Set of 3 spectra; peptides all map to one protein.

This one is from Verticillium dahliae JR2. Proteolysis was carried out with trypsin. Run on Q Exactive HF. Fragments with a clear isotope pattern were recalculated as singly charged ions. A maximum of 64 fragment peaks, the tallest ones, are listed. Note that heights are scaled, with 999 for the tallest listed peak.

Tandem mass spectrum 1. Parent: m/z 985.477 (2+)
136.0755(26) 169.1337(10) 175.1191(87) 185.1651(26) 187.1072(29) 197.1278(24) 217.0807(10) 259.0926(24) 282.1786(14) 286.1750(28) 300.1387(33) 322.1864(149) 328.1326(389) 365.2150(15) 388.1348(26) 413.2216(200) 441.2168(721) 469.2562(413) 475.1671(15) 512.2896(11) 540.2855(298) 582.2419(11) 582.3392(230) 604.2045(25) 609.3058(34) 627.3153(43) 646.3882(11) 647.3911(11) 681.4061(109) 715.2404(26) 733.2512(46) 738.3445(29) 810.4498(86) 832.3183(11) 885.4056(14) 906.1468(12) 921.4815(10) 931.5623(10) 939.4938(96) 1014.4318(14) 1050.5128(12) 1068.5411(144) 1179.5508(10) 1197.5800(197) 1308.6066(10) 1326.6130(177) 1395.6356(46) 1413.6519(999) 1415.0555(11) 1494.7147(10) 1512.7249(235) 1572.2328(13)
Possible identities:
1. C(+57.02)ALLVSEEEEEVIFFR 0.90
Marked peaks: 175.1191 [y(1)]; 322.1864 [y(2)]; 469.2562 [y(3)]; 582.3392 [y(4)]; 681.4061 [y(5)]; 810.4498 [y(6)]; 939.4938 [y(7)]; 1068.5411 [y(8)]; 1197.5800 [y(9)]; 1326.6130 [y(10)]; 1413.6519 [y(11)]; 1512.7249 [y(12)]; 921.4815 [y(7)-H2O]; 1308.6066 [y(10)-H2O]; 1395.6356 [y(11)-H2O]; 1494.7147 [y(12)-H2O]; 187.1072 [internal VS]; 217.0807 [internal SE]; 259.0926 [internal EE]; 388.1348 [internal EEE]; 475.1671 [internal SEEE]

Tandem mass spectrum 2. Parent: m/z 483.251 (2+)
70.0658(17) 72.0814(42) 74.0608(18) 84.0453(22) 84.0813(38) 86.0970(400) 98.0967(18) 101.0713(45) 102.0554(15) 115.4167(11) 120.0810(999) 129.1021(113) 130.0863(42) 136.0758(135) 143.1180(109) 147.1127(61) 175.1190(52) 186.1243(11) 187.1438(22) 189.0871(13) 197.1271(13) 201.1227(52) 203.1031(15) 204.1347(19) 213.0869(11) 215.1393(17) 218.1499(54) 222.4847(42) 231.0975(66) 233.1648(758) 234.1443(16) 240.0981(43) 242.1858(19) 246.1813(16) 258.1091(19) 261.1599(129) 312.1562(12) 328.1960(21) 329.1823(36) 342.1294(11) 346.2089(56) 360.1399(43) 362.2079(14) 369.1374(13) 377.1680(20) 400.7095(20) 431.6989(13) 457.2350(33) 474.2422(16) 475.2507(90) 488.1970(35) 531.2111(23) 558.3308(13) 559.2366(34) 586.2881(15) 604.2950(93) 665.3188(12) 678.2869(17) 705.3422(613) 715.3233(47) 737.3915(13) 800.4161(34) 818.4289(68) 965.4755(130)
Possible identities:
1. FLTEEQAK 0.99
Marked peaks: 147.1127 [y(1)]; 218.1499 [y(2)]; 346.2089 [y(3)]; 475.2507 [y(4)]; 604.2950 [y(5)]; 705.3422 [y(6)]; 818.4289 [y(7)]; 261.1599 [b(2)]; 362.2079 [b(3)]; 129.1021 [y(1)-H2O]; 130.0863 [y(1)-NH3]; 201.1227 [y(2)-NH3]; 328.1960 [y(3)-H2O]; 329.1823 [y(3)-NH3]; 586.2881 [y(5)-H2O]; 800.4161 [y(7)-H2O]; 400.7095 [y(7)-H2O²⁺]; 233.1648 [a(2)]; 474.2422 [p-H2O²⁺]; 187.1438 [internal LT-CO]; 197.1271 [internal LT-H2O]; 203.1031 [internal TE-CO]; 213.0869 [internal TE-H2O]; 215.1393 [internal LT]; 231.0975 [internal TE]; 240.0981 [internal EQ-H2O]; 258.1091 [internal EQ]; 342.1294 [internal TEE-H2O]; 360.1399 [internal TEE]; 488.1970 [internal TEEQ]; 74.0608 [imm T]; 84.0453 [imm E-H2O]; 84.0813 [imm K-NH3]; 86.0970 [imm L/I]; 101.0713 [imm Q]; 102.0554 [imm E]; 120.0810 [imm F]

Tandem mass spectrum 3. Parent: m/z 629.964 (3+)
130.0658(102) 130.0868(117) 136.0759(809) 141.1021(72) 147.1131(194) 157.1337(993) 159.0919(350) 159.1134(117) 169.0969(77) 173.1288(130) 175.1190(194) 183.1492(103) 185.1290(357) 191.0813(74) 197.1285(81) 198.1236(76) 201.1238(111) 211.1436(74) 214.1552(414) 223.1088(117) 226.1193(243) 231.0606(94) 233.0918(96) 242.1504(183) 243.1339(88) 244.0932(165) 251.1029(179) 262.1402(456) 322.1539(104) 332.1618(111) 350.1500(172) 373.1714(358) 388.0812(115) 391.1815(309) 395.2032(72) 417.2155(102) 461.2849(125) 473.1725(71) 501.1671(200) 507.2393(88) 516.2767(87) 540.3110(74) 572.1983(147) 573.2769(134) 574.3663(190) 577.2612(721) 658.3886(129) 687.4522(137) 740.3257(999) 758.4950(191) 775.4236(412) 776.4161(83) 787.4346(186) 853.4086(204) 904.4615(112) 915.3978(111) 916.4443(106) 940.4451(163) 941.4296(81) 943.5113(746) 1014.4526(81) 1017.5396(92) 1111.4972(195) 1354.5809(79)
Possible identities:
1. AIYSVNEGNSLYWEDK 0.99
Marked peaks: 147.1131 [y(1)]; 262.1402 [y(2)]; 391.1815 [y(3)]; 577.2612 [y(4)]; 740.3257 [y(5)]; 853.4086 [y(6)]; 940.4451 [y(7)]; 1111.4972 [y(9)]; 1354.5809 [y(11)]; 185.1290 [b(2)]; 130.0868 [y(1)-NH3]; 373.1714 [y(3)-H2O]; 417.2155 [b(4)-H2O]; 516.2767 [b(5)-H2O]; 157.1337 [a(2)]; 173.1288 [internal SL-CO]; 201.1238 [internal SL]; 223.1088 [internal YS-CO]; 233.0918 [internal YS-H2O]; 244.0932 [internal NE]; 251.1029 [internal YS]; 322.1539 [internal YW-CO]; 350.1500 [internal YW]; 136.0759 [imm Y]; 159.0919 [imm W]

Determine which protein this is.
Fructose-1,6-bisphosphatase (BJF96_g3034, A0A2J8F4M6).

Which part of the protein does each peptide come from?
FLTEEQAK (26-33), CALLVSEEEEEVIFFR (102-117), AIYSVNEGNSLYWEDK (219-234).

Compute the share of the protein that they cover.
In residues: 40 of 345, or 12%.